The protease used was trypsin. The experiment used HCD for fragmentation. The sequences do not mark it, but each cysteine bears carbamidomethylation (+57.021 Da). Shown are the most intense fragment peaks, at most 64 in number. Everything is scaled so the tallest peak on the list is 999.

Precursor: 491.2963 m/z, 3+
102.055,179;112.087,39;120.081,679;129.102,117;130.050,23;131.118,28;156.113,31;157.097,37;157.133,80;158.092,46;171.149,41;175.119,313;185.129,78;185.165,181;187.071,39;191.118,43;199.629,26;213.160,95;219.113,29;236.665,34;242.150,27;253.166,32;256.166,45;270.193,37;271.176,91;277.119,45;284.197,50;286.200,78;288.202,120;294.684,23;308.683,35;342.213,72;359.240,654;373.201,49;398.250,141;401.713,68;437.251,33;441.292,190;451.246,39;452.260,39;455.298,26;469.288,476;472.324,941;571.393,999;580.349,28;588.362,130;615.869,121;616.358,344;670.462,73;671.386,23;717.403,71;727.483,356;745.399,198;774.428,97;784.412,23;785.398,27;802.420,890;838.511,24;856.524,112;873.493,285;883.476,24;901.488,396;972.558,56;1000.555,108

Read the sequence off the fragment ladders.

From precursor m/z 491.2963 and charge 3+, the neutral mass comes to 1470.867 Da.

From a start of water plus a proton (19.018), the y ions read from the C-terminal end:
y1 175.119: +156.101 = R
y2 288.202: +113.083 = L/I
y3 359.240: +71.038 = A
y4 472.324: +113.084 = L/I
y5 571.393: +99.069 = V
y6 670.462: +99.069 = V
y7 727.483: +57.021 = G
y8 856.524: +129.041 = E
From: last y ion; to: whole peptide (MH+); difference: 615.35 = a gap that this step does not resolve

From a start of one proton (1.007), the b ions read from the N-terminal end:
b2 270.193: +269.186 = perhaps L/I + R (order unknown)
b3 398.250: +128.057 = Q
b4 469.288: +71.038 = A
b5 616.358: +147.070 = F
b6 745.399: +129.041 = E
b7 802.420: +57.021 = G
b8 901.488: +99.068 = V
b9 1000.555: +99.067 = V

From these steps alone: <269.186>QAFEGVVLALR. Each L may be isoleucine.

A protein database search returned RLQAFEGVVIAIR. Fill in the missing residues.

269.186: RL, 269.185 by calculation
Calculated mass 1470.867 Da; observed 1470.867 Da.

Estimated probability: 99%
Annotated peaks:
imm(E) 102.055
imm(R-NH3) 112.087
imm(F) 120.081
GV-CO internal 129.102
GV internal 157.097
IA-CO internal 157.133
y1-NH3+ 158.092
y1+ 175.119
IA internal 185.129
VI-CO internal 185.165
EG internal 187.071
b3-NH3++ 191.118
b3++ 199.629
VI internal 213.160
AF internal 219.113
y4++ 236.665
LQ internal 242.150
b2-NH3+ 253.166
GVV internal 256.166
b2+ 270.193
y2-NH3+ 271.176
FE internal 277.119
VIA internal 284.197
y5++ 286.200
y2+ 288.202
b5++ 308.683
y3-NH3+ 342.213
y3+ 359.240
b6++ 373.201
b3+ 398.250
b7++ 401.713
a4+ 441.292
b8++ 451.246
b4-NH3+ 452.260
y4-NH3+ 455.298
b4+ 469.288
y4+ 472.324
y5+ 571.393
a5+ 588.362
b5+ 616.358
y6+ 670.462
a6+ 717.403
y7+ 727.483
b6+ 745.399
a7+ 774.428
b7-H2O+ 784.412
b7-NH3+ 785.398
b7+ 802.420
y8-H2O+ 838.511
y8+ 856.524
a8+ 873.493
b8-H2O+ 883.476
b8+ 901.488
a9+ 972.558
b9+ 1000.555